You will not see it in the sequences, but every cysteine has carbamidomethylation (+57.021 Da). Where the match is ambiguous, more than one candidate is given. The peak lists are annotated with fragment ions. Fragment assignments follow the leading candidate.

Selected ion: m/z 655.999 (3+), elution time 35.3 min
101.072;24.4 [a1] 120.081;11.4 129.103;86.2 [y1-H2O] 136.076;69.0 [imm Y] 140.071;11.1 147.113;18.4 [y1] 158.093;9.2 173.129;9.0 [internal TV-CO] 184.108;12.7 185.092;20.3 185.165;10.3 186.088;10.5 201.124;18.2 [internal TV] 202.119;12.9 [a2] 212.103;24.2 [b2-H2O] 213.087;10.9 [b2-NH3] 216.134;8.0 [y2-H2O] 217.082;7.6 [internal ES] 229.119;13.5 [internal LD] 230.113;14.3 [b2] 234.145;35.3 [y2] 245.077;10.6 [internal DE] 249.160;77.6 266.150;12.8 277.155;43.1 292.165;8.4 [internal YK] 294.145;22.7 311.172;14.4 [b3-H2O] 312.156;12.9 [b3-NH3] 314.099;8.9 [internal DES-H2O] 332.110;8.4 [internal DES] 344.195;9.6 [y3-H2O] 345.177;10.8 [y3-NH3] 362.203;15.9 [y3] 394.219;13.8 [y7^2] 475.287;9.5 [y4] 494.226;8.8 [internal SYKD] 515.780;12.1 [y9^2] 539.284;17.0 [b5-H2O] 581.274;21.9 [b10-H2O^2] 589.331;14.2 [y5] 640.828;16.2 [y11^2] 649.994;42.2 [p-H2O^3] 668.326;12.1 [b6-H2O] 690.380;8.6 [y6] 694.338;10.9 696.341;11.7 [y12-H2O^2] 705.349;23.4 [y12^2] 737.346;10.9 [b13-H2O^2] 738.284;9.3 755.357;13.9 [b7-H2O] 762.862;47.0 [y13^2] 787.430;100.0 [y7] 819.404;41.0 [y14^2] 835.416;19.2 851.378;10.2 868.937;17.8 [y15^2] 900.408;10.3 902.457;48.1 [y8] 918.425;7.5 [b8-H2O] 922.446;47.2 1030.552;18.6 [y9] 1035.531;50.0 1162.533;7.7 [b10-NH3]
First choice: QTVLDESYKDPTNLQSK
Match probability: 99%
Calculated mass: 1964.9691 Da; Explained intensity: 71%; Bond coverage: 14 of 16; Source protein: Spectrin alpha chain, non-erythrocytic 1-like (LOC116308157, A0A6P8J9G7); Position in protein: 1518-1534; Observed mass: 1964.975 Da; Peptide ends: one end was not made by the enzyme; Order taken from the database: Q1-T2, S7-Y8

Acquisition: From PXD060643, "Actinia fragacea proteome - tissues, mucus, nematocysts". Sampled organism(s): Actinia fragacea. Sample conditions: extract: SDT buffer protein extract, trypsin digest. The protease used was trypsin. The spectra come from Q Exactive HF, and fragmentation was by HCD.